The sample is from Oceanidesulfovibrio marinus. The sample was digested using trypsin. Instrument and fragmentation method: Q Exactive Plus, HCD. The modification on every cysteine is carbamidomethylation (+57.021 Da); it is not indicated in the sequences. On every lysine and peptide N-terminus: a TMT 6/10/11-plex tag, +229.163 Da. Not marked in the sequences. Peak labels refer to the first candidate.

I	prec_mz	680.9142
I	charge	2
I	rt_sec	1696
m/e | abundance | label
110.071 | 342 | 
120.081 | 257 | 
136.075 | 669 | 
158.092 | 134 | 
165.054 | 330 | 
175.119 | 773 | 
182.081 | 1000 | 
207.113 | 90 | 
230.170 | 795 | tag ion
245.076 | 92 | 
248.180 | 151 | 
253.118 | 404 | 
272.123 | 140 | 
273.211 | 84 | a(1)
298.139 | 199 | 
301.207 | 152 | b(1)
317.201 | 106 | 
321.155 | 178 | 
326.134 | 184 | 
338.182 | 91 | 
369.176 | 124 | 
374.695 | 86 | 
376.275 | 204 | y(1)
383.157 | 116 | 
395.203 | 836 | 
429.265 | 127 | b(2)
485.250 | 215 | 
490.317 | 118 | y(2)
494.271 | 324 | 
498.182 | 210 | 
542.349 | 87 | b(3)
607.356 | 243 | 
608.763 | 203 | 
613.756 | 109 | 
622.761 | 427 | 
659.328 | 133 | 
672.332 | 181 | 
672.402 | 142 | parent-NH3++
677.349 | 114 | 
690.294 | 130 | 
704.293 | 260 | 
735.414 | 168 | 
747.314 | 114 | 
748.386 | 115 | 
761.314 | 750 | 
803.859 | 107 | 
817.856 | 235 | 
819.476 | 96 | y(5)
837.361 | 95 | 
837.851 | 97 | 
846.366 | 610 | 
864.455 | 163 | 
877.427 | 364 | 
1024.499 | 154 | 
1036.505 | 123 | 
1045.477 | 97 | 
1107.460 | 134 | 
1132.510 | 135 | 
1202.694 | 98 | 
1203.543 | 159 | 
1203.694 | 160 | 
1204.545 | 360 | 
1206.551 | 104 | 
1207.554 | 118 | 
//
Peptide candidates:
#1 AQLSLENK | 0.55
#2 anything else | 0.45